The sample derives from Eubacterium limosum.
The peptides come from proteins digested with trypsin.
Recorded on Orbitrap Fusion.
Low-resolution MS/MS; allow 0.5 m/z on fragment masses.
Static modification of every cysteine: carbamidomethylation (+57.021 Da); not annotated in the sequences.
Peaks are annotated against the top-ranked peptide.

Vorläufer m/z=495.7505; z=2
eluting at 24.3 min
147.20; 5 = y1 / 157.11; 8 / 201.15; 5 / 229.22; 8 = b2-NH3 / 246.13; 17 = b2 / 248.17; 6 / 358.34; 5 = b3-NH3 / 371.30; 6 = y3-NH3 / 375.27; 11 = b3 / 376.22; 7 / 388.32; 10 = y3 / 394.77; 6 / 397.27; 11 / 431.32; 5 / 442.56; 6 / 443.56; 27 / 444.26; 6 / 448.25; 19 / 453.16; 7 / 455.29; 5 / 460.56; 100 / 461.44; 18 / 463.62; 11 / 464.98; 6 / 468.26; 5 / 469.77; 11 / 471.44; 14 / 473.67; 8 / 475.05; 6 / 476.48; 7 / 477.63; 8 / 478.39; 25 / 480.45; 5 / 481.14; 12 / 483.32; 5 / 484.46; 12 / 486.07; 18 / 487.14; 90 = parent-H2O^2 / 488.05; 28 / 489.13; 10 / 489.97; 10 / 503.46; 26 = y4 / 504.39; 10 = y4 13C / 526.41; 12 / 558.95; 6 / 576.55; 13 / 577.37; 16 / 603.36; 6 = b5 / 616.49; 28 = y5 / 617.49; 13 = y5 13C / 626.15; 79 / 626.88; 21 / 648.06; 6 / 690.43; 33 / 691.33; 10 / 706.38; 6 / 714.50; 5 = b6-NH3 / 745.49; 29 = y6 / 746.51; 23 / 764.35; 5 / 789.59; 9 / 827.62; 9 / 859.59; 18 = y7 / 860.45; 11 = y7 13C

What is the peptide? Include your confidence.
1) MNELDQIK (prob. 0.99)

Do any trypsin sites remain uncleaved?
There are none.

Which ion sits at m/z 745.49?
Ion y6 is the peak at m/z 745.49: the last 6 residues (ELDQIK), charge 1+.

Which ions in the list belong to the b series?
b2, b3 and b5.